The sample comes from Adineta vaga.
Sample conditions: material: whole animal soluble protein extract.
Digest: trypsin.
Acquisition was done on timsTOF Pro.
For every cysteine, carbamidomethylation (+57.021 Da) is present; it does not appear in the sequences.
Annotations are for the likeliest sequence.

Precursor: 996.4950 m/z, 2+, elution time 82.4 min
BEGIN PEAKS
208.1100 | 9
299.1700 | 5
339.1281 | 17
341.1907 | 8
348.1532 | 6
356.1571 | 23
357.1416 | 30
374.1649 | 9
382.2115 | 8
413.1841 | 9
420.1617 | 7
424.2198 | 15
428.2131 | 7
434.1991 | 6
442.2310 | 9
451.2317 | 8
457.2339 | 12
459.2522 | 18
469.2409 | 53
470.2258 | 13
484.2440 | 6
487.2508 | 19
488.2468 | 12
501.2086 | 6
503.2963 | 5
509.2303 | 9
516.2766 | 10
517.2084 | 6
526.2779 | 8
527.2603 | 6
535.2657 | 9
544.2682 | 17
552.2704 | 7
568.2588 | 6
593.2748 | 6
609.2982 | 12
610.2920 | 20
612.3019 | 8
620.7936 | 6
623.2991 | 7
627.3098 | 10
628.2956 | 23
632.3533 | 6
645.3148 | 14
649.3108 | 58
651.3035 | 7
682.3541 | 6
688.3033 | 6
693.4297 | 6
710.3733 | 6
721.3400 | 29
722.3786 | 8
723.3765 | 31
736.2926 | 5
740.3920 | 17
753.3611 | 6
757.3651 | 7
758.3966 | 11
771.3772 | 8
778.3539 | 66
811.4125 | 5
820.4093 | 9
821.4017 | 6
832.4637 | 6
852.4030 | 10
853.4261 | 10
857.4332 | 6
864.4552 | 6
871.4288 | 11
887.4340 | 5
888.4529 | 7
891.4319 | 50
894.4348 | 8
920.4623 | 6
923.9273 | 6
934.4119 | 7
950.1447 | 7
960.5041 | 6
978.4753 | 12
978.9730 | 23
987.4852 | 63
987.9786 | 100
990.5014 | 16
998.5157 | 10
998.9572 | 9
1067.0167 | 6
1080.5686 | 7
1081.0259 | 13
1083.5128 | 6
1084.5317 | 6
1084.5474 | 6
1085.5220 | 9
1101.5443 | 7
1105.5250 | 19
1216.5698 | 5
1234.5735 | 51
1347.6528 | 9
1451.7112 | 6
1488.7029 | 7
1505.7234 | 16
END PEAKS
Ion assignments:
535.27  y4
649.31  y5 +N
778.35  y6 +E
891.43  y7 +L
990.50  y8 +V
1105.53  y9 +D
1234.57  y10 +E
1347.65  y11 +I
1505.72  y13 +GT
753.36  y13^2
853.43  y15^2 +SI
374.16  b4
487.25  b5 +I
544.27  b6 +G
645.31  b7 +T
758.40  b8 +I
887.43  b9 +E
1101.54  b11 +DV
1216.57  y10-H2O
1488.70  y13-NH3
356.16  b4-H2O
357.14  b4-NH3
469.24  b5-H2O
470.23  b5-NH3
627.31  b7-H2O
628.30  b7-NH3
740.39  b8-H2O
1083.51  b11-H2O
1084.53  b11-NH3
459.25  a5
516.28  a6
987.49  precursor-H2O^2
987.98  precursor-NH3^2
Best candidate: QASSIGTIEDVLENMQTR
P(correct): 0.99
Not ruled out: none
PTMs: none
Chemical formula: C81H138N24O32S
Calculated monoisotopic mass: 1990.9630 Da
Share of listed intensity explained: 57%
Observed mass: 1990.975 Da